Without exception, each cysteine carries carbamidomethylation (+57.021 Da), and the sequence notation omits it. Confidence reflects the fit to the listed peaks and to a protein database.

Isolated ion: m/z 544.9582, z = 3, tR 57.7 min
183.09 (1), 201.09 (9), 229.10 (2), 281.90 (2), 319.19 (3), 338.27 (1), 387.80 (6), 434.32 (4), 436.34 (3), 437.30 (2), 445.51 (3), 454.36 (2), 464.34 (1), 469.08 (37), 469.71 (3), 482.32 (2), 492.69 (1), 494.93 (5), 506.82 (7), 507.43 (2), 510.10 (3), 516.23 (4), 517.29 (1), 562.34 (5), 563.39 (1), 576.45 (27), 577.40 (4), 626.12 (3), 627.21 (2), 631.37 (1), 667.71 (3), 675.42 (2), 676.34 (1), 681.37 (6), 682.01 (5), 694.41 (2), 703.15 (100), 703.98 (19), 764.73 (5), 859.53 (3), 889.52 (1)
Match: DLAT[Dehydrated]VYVDVLKDSGR
P(correct): 0.80
Precursor neutral mass: 1631.853 Da
Interpreted peaks:
a2: 201.09
b2: 229.10
y3: 319.19
y7(2+): 387.80
y4: 434.32
y8-H2O(2+): 436.34
y13(3+): 469.08
b5: 482.32
y9(2+): 494.93
y5: 562.34
y5+i: 563.39
y10(2+): 576.45
y11(2+): 626.12
y12(2+): 667.71
y13(2+): 703.15
b8: 859.53
y8: 889.52

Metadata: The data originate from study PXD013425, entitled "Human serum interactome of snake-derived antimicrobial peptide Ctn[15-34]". Sample species: Homo sapiens. Protease for the digest: trypsin. The instrument in this experiment was LTQ Orbitrap Velos; ions were fragmented by CID. MS2 resolution: low (0.5 m/z tolerance).